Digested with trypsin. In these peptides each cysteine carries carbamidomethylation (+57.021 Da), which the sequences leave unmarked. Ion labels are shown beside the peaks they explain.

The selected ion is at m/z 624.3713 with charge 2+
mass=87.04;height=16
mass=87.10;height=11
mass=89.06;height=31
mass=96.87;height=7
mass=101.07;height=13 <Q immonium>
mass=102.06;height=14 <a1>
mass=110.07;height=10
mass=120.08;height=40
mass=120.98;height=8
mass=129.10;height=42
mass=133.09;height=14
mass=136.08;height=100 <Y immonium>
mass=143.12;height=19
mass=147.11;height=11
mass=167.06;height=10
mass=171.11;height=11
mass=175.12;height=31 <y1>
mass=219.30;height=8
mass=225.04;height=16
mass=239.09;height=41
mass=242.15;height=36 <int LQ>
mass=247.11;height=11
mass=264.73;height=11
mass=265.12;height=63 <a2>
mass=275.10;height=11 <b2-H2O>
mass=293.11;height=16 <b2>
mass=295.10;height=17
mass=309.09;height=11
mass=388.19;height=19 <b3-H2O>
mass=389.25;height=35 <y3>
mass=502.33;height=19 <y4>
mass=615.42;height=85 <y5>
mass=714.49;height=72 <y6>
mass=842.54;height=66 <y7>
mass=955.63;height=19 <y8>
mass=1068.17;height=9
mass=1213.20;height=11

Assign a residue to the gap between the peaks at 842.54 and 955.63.
The difference is 113.09, which corresponds to leucine or isoleucine (L/I), residue mass 113.08.

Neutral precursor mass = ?
1246.728 Da; that is (m/z − 1.00728) times 2.

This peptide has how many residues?
10 residues in total.

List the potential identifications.
EYLQVLLTLR [confident, 99%]

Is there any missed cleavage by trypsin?
No site was missed.